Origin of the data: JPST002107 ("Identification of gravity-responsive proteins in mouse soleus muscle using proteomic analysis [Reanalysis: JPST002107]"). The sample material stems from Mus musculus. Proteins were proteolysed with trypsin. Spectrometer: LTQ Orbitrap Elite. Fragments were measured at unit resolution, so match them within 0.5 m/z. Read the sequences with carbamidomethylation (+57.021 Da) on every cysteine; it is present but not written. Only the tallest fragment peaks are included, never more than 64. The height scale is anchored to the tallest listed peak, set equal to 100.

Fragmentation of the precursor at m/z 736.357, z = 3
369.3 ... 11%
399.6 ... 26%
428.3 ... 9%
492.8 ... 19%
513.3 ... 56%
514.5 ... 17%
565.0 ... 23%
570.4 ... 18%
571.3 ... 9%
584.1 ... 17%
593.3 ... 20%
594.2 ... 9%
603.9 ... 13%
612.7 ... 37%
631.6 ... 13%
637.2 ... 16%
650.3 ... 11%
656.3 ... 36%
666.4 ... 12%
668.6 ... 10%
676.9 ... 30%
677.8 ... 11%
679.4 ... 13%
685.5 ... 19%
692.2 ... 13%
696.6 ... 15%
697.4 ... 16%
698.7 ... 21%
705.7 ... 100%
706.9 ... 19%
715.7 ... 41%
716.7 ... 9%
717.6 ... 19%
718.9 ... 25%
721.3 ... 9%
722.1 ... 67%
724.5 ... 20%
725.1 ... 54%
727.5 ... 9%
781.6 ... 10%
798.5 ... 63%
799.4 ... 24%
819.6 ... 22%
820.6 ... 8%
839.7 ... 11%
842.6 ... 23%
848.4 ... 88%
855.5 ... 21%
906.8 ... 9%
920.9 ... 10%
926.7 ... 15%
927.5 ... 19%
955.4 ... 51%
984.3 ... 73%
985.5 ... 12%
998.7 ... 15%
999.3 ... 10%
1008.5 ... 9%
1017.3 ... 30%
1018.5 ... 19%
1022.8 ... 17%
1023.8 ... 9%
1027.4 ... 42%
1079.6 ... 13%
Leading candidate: not identified
Measured neutral mass: 2206.049 Da